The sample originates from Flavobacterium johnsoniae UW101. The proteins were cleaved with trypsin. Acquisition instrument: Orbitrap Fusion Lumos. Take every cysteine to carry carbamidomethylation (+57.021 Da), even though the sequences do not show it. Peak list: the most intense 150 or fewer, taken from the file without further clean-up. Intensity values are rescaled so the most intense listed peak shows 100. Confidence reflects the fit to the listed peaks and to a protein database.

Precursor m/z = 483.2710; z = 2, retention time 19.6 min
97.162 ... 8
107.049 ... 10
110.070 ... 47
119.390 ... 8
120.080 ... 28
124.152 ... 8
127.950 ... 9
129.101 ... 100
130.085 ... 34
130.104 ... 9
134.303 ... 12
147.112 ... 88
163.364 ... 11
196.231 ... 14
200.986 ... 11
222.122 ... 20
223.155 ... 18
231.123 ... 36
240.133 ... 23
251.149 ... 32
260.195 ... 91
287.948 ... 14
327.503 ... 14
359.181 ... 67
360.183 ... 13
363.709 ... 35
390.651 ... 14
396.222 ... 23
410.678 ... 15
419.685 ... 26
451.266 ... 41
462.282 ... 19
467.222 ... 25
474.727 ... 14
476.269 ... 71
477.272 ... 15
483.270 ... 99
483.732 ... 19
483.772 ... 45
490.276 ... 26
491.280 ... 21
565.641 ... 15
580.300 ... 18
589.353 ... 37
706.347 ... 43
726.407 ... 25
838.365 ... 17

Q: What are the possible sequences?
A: [Gln->pyro-Glu]-QKHISEIK
How sure: 99%
Also possible: -

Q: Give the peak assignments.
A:
m/z 147.11: y1
m/z 260.20: y2
m/z 476.27: y4
m/z 589.35: y5
m/z 726.41: y6
m/z 363.71: y6++
m/z 240.13: b2
m/z 490.28: b4
m/z 706.35: b6
m/z 129.10: y1-H2O
m/z 130.09: y1-NH3
m/z 222.12: b2-H2O
m/z 359.18: b3-H2O
m/z 462.28: a4
m/z 483.27: parent++
m/z 223.16: int HI-CO
m/z 251.15: int HI
m/z 467.22: int HISE
m/z 110.07: imm(H)
m/z 130.10: y1-H2O 13C
m/z 360.18: b3-H2O 13C
m/z 477.27: y4 13C
m/z 483.77: parent++ 13C

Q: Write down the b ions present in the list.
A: b2, b4 and b6.

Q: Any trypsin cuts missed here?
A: No cut occurred after K2, so the count is 1.

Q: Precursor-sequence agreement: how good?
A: Calc. m/z 483.2744, error -7.0 ppm.